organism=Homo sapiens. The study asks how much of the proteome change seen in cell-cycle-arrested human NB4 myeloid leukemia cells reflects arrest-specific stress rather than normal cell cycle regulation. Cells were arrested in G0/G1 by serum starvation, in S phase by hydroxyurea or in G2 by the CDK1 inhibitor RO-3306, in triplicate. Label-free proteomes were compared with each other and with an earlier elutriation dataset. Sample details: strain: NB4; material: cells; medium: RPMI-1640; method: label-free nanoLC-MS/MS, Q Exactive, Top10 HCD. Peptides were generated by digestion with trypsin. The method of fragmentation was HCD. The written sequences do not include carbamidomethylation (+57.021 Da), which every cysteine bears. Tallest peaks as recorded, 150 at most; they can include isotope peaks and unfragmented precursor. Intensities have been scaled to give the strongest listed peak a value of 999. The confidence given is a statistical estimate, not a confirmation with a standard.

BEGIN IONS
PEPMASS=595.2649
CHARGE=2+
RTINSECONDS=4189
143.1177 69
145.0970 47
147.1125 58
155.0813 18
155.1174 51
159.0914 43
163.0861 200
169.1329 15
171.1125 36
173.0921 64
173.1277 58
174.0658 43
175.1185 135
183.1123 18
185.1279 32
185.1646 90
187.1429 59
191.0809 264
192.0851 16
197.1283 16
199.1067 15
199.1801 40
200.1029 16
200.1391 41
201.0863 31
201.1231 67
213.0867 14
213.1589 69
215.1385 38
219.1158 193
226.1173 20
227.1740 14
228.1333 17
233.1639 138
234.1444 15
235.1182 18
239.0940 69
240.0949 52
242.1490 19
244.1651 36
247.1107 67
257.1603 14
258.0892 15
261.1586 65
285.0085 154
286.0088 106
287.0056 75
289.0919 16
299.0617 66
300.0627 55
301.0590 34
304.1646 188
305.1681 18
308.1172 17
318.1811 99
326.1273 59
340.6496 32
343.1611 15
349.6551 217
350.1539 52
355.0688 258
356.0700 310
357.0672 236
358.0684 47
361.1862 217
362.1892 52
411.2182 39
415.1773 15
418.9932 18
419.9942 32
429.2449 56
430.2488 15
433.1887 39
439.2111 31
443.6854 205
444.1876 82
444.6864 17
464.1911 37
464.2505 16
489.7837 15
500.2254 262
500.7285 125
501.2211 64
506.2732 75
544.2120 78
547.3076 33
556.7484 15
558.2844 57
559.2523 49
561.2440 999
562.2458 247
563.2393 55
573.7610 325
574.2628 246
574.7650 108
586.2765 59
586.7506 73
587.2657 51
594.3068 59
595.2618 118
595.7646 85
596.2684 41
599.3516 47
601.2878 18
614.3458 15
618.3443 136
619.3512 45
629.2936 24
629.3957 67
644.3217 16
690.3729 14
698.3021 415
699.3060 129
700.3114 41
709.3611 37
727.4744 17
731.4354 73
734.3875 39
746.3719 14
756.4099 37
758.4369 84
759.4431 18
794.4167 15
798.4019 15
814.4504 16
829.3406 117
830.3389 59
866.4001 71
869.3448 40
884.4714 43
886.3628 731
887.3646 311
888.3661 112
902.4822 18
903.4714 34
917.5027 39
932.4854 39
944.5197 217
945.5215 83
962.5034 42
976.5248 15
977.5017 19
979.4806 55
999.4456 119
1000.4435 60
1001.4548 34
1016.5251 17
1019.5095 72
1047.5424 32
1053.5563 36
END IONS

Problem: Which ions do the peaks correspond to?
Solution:
- y(1)+ +R, 175.1185
- y(3)+ +CE, 464.1911
- y(4)+ +P, 561.2440
- y(5)+ +H, 698.3021
- y(5)++, 349.6551
- y(6)+ +M, 829.3406
- y(6)++, 415.1773
- y(8)+ +LG, 999.4456
- y(8)++, 500.2254
- b(1)+ +[+43.0058]-F, 191.0809
- b(2)+ +L, 304.1646
- b(3)+ +G, 361.1862
- b(7)+, 886.3628
- b(7)++, 443.6854
- y(4)-NH3+, 544.2120
- y(5)-H2O++, 340.6496
- y(7)-NH3+, 869.3448
- a(1)+, 163.0861
- p-NH3++, 586.7506
- p++, 595.2618
- internal-LG-CO, 143.1177
- internal-LG, 171.1125
- internal-HP, 235.1182
- internal-PC, 258.0892
- internal-GMH, 326.1273
- internal-LGMH, 439.2111
- b(1)+ isotope, 192.0851
- b(2)+ isotope, 305.1681
- y(5)++ isotope, 350.1539
- b(3)+ isotope, 362.1892
- b(7)++ isotope, 444.1876
- b(7)++ 2nd isotope, 444.6864
- y(8)++ isotope, 500.7285
- y(4)+ isotope, 562.2458
- p++ isotope, 595.7646
- p++ 2nd isotope, 596.2684
- y(5)+ isotope, 699.3060
- y(5)+ 2nd isotope, 700.3114
- y(6)+ isotope, 830.3389
- b(7)+ isotope, 887.3646
- b(7)+ 2nd isotope, 888.3661
- y(8)+ isotope, 1000.4435
- y(8)+ 2nd isotope, 1001.4548

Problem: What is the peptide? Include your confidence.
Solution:
1. [+43.0058]-FLGMHPCER (confidence 99%)

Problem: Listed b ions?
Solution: b1, b2, b3 and b7.

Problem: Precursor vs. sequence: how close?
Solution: Compared with the calculated m/z (595.2657), the error amounts to -1.3 ppm.